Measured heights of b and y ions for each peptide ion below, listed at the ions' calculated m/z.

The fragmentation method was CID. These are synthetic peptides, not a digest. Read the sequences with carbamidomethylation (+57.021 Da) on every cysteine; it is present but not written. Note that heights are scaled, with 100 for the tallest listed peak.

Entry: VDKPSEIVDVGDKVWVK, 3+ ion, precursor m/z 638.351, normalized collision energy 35
215.103; 1 (b2),
246.181; 1 (y2),
330.216; 3 (y5^2),
416.240; 3 (y7^2),
432.261; 3 (y3),
465.774; 23 (y8^2),
492.256; 2 (b9^2),
523.287; 3 (y9^2),
527.282; 1 (b5),
531.329; 3 (y4),
572.822; 3 (y10^2),
627.814; 2 (b12^2),
629.364; 6 (y11^2),
656.325; 2 (b6),
659.424; 3 (y5),
693.885; 2 (y12^2),
737.401; 5 (y13^2),
741.396; 3 (b14^2),
769.409; 7 (b7),
774.451; 2 (y6),
785.927; 100 (y14^2),
831.472; 11 (y7),
834.436; 6 (b15^2),
849.975; 14 (y15^2),
868.477; 3 (b8),
883.970; 8 (b16^2),
907.488; 7 (y16^2),
930.541; 3 (y8),
983.504; 10 (b9),
1045.568; 5 (y9),
1082.573; 2 (b10),
1139.594; 1 (b11),
1144.636; 2 (y10)

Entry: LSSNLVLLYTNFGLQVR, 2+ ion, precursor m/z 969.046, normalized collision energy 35
274.187; 1 (y2),
402.198; 13 (b4),
515.330; 13 (y4),
572.352; 24 (y5),
605.833; 1 (y10^2),
614.351; 10 (b6),
719.420; 19 (y6),
727.435; 15 (b7),
825.472; 2 (y14^2),
833.463; 42 (y7),
840.519; 20 (b8),
912.504; 2 (y16^2),
934.510; 54 (y8),
1003.582; 13 (b9),
1097.574; 100 (y9),
1104.630; 7 (b10),
1210.658; 47 (y10),
1218.673; 6 (b11),
1323.742; 59 (y11),
1365.741; 14 (b12),
1422.763; 23 (b13),
1535.847; 13 (b14),
1663.905; 9 (b15),
1762.974; 12 (b16)

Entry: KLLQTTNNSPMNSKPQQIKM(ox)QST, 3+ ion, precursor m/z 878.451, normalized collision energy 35
343.216; 2 (b6^2),
355.270; 7 (b3),
482.192; 5 (y4),
483.329; 7 (b4),
500.775; 2 (b9^2),
538.774; 7 (y9^2),
549.301; 2 (b10^2),
584.377; 5 (b5),
610.286; 11 (y5),
614.821; 7 (b11^2),
646.337; 11 (y11^2),
671.843; 5 (b12^2),
685.424; 7 (b6),
703.359; 2 (y12^2),
715.359; 11 (b13^2),
723.371; 11 (y6),
768.879; 2 (y13^2),
779.406; 11 (b14^2),
799.467; 9 (b7),
817.405; 34 (y14^2),
827.933; 7 (b15^2),
851.429; 39 (y7),
860.921; 30 (y15^2),
891.962; 5 (b16^2),
913.510; 14 (b8),
917.943; 5 (y16^2),
955.991; 9 (b17^2),
974.964; 11 (y17^2),
1000.542; 41 (b9),
1012.533; 50 (b18^2),
1025.488; 20 (y18^2),
1076.541; 100 (y9),
1097.595; 2 (b10),
1140.041; 18 (y20^2),
1150.099; 16 (b20^2),
1196.583; 32 (y21^2),
1204.635; 5 (y10),
1214.128; 5 (b21^2),
1228.635; 11 (b11),
1253.125; 23 (y22^2),
1291.667; 2 (y11),
1342.678; 7 (b12),
1429.710; 7 (b13),
1557.805; 5 (b14)

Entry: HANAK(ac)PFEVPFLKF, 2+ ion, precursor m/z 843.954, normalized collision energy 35
294.181; 6 (y2),
323.146; 2 (b3),
394.183; 5 (b4),
407.265; 3 (y3),
469.230; 1 (b8^2),
518.764; 4 (b9^2),
554.334; 2 (y4),
564.289; 53 (b5),
567.291; 4 (b10^2),
640.825; 4 (b11^2),
647.366; 1 (y10^2),
651.386; 55 (y5),
661.342; 1 (b6),
697.367; 6 (b12^2),
750.455; 19 (y6),
761.414; 31 (b13^2),
775.424; 2 (y13^2),
808.410; 6 (b7),
879.497; 3 (y7),
937.453; 22 (b8),
1026.566; 1 (y8),
1036.521; 100 (b9),
1123.619; 67 (y9),
1133.574; 2 (b10),
1280.642; 16 (b11),
1293.724; 10 (y10),
1364.761; 12 (y11),
1393.726; 39 (b12),
1478.804; 29 (y12),
1549.841; 3 (y13)

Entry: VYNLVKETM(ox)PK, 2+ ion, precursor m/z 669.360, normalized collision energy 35
244.166; 20 (y2),
263.139; 28 (b2),
375.197; 2 (y6^2),
377.182; 5 (b3),
391.201; 18 (y3),
474.263; 2 (b8^2),
481.273; 34 (y8^2),
492.249; 23 (y4),
538.294; 100 (y9^2),
547.781; 2 (b9^2),
589.334; 2 (b5),
596.308; 1 (b10^2),
619.826; 24 (y10^2),
621.291; 42 (y5),
717.429; 22 (b6),
846.472; 11 (b7),
848.455; 1 (y7),
947.520; 14 (b8),
1075.582; 25 (y9),
1094.555; 36 (b9),
1191.608; 3 (b10)

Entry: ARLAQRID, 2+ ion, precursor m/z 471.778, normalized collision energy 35
228.146; 6 (b2),
247.129; 3 (y2),
270.666; 2 (b5^2),
341.230; 3 (b3),
348.717; 100 (b6^2),
358.208; 10 (y6^2),
403.230; 3 (y3),
405.259; 40 (b7^2),
412.267; 6 (b4),
436.259; 4 (y7^2),
531.289; 5 (y4),
540.325; 8 (b5),
602.326; 13 (y5),
715.410; 24 (y6)

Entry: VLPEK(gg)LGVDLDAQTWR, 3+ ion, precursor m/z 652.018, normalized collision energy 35
213.160; 10 (b2),
361.198; 8 (y2),
445.230; 3 (y7^2),
462.246; 11 (y3),
475.787; 3 (b8^2),
502.743; 4 (y8^2),
533.301; 4 (b9^2),
552.278; 3 (y9^2),
580.788; 3 (y10^2),
590.305; 18 (y4),
637.330; 3 (y11^2),
661.342; 11 (y5),
682.875; 6 (b12^2),
746.904; 4 (b13^2),
758.399; 3 (y12^2),
776.369; 17 (y6),
794.477; 3 (b6),
797.428; 7 (b14^2),
822.921; 1 (y13^2),
851.499; 1 (b7),
871.447; 100 (y14^2),
889.453; 4 (y7),
890.467; 6 (b15^2),
950.567; 3 (b8),
1004.480; 4 (y8)

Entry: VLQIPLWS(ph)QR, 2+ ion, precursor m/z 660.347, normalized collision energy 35
213.160; 4 (b2),
303.178; 2 (y2),
341.218; 46 (b3),
433.700; 3 (y6^2),
454.302; 31 (b4),
470.176; 10 (y3),
551.355; 2 (b5),
554.271; 17 (y8^2),
610.813; 7 (y9^2),
769.339; 6 (y5),
850.519; 9 (b7),
866.392; 100 (y6),
979.476; 15 (y7)

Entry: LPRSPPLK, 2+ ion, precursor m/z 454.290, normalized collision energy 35
147.113; 17 (y1),
211.144; 1 (b2),
260.197; 1 (y2),
276.169; 9 (b5^2),
324.695; 18 (b6^2),
349.221; 7 (y6^2),
357.250; 5 (y3),
367.245; 17 (b3),
381.237; 6 (b7^2),
397.748; 39 (y7^2),
541.334; 4 (y5),
551.330; 4 (b5),
648.383; 10 (b6),
697.436; 4 (y6),
761.467; 100 (b7),
794.488; 6 (y7)

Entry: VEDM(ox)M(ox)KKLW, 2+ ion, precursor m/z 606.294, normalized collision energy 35
205.097; 3 (y1),
229.118; 2 (b2),
318.181; 3 (y2),
344.145; 1 (b3),
434.725; 3 (y6^2),
446.276; 2 (y3),
447.707; 2 (b7^2),
492.238; 11 (y7^2),
504.249; 20 (b8^2),
556.759; 4 (y8^2),
574.371; 100 (y4),
868.442; 1 (y6),
894.406; 4 (b7),
983.469; 1 (y7),
1007.490; 2 (b8)

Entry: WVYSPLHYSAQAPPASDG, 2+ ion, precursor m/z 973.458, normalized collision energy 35
446.188; 8 (y5),
536.250; 2 (b4),
543.241; 100 (y6),
614.278; 18 (y7),
705.836; 1 (y14^2),
742.337; 4 (y8),
746.387; 1 (b6),
750.867; 2 (b13^2),
799.394; 3 (b14^2),
813.374; 3 (y9),
834.912; 12 (b15^2),
878.428; 19 (b16^2),
880.418; 1 (y17^2),
883.446; 3 (b7),
900.406; 2 (y10),
935.942; 6 (b17^2),
1046.509; 3 (b8),
1063.469; 1 (y11),
1133.542; 5 (b9),
1200.528; 2 (y12),
1204.579; 7 (b10),
1332.637; 28 (b11),
1403.674; 99 (b12),
1410.665; 12 (y14),
1500.727; 4 (b13)